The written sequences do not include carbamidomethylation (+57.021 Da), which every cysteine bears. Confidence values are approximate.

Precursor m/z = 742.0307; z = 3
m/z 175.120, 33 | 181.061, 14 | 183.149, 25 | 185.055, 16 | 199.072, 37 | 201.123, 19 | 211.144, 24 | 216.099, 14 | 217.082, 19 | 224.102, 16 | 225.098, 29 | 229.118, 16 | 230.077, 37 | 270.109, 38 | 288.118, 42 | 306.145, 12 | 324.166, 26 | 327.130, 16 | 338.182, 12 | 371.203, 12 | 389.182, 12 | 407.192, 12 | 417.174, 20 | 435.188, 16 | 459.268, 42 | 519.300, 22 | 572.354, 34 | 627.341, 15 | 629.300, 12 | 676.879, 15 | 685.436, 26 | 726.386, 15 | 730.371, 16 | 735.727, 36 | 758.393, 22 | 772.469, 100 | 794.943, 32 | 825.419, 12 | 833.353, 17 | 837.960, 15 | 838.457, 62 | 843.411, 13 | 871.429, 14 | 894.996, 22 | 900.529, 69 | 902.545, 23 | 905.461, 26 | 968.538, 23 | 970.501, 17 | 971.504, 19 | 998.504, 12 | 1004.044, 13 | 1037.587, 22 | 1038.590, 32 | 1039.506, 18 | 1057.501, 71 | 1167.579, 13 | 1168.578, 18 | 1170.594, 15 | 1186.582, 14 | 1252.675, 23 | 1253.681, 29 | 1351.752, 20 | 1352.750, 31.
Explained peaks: b2 230.077; b3 327.130; y3 371.203; y14^2+ 843.411; y9 1057.501; b10 1167.579; b10 iso1 1168.578; y10 1170.594
Peptide candidates:
1. DNPLVNYTHLPTEIMDHSK (90%)
Chemical formula: C97H150N26O32S
Error: +3.3 ppm
Share of listed intensity explained: 13%
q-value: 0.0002
Source protein: Sulfotransferase 1B1 (Sult1b1, P52847)
Location: 235-253
Organism: Rattus norvegicus

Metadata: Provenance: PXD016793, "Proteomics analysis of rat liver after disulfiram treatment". Organism of origin: Rattus norvegicus. The study asks how long-term dietary disulfiram changes the liver proteome in relation to its anti-obesity effects. Male Sprague-Dawley rats were fed standard diet alone or supplemented with a low or high dose of disulfiram for 12 weeks (8 per group). Livers were analysed by label-free proteomics. The sample: strain: Sprague-Dawley; material: liver; treatment: disulfiram; dose: 100 mg/kg body weight; medium: standard diet; time: 12 weeks. Protease: trypsin. Data were collected with HCD fragmentation on Q Exactive.